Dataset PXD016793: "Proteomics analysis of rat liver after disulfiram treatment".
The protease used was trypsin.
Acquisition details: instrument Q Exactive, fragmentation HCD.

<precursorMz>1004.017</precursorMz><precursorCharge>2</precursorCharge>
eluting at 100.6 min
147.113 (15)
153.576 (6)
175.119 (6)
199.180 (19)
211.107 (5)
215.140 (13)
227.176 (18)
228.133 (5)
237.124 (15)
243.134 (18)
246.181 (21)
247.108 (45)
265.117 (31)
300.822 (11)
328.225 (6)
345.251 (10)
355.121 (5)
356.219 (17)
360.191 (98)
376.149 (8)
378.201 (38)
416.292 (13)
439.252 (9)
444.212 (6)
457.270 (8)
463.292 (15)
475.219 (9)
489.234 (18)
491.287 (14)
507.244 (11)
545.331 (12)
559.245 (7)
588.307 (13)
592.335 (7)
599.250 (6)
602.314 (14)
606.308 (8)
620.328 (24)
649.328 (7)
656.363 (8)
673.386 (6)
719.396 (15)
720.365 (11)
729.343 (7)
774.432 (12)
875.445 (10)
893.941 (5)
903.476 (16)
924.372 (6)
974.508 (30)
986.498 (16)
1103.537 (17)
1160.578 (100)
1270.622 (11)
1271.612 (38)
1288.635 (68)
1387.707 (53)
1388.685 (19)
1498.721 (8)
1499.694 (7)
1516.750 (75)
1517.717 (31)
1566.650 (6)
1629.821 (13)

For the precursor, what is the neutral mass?
The value is 2006.019 Da, the product of (m/z − 1.00728) and 2.

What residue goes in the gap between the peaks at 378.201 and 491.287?
The peaks are 113.086 apart, matching leucine or isoleucine (L/I) with residue mass 113.084.

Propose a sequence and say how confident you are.
1. YTLIEVQGEAETQEAVVK: 99%

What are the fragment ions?
ion	m/z
y1	147.113
y2	246.181
y3	345.251
y4	416.292
y5	545.331
y6	673.386
y7	774.432
y8	903.476
y9	974.508
y10	1103.537
y11	1160.578
y12	1288.635
y13	1387.707
y14	1516.750
y15	1629.821
b2	265.117
b3	378.201
b4	491.287
b5	620.328
b6	719.396
y3-NH3	328.225
y6-NH3	656.363
y12-H2O	1270.622
y12-NH3	1271.612
y14-H2O	1498.721
b2-H2O	247.108
b3-H2O	360.191
b5-H2O	602.314
a2	237.124
a4	463.292
a5	592.335
internal LI-CO	199.180
internal TL	215.140
internal LI	227.176
internal VQ	228.133
internal IE	243.134
internal LIE	356.219

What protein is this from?
Poly [ADP-ribose] polymerase (Parp3, A0A8I5ZLL0), residues 147 to 164.

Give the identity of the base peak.
The identity of the m/z 1160.578 peak is y11: the last 11 residues (GEAETQEAVVK), charge 1+.